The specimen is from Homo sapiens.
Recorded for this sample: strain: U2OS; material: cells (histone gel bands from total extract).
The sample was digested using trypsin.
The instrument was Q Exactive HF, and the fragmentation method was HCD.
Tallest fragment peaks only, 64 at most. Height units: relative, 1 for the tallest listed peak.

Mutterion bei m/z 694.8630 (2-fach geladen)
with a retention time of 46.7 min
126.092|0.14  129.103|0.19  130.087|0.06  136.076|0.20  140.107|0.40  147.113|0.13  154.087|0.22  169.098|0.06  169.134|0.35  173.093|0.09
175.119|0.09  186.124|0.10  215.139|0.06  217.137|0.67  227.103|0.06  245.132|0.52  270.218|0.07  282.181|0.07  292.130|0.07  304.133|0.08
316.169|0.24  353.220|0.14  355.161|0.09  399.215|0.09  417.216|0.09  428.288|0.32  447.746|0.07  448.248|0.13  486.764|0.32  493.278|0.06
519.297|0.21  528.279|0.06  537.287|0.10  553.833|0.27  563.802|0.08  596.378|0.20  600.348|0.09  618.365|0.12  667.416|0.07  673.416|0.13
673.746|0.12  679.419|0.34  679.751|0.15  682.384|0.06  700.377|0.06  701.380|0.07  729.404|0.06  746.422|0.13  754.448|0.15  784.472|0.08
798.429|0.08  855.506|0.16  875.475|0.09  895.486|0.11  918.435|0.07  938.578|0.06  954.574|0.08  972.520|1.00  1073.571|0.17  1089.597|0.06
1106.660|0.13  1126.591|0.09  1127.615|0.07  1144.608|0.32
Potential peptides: {"IMATPEQVGK[Propionyl]MK": 0.85}
Modified residues: propionylation on K10 | Formula: C60H105N15O18S2 | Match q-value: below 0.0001 | Protein match: X-ray repair cross-complementing protein 6 (XRCC6, P12956) | Location: 452-463 | Precursor neutral mass: 1387.711 Da
Fragment annotation: y1-H2O = 129.103, y1-NH3 = 130.087, y1 = 147.113, AT internal = 173.093, a2 = 217.137, PE internal = 227.103, b2 = 245.132, MAT internal = 304.133, b3 = 316.169, PEQ internal = 355.161, b4 = 417.216, y8 2+ = 486.764, y4 = 519.297, y9-H2O 2+ = 528.279, y9 2+ = 537.287, y10-H2O 2+ = 563.802, y5 = 618.365, y6-NH3 = 729.404, y6 = 746.422, y7 = 875.475, y8 = 972.520, y9 = 1073.571, y10-H2O = 1126.591, y10 = 1144.608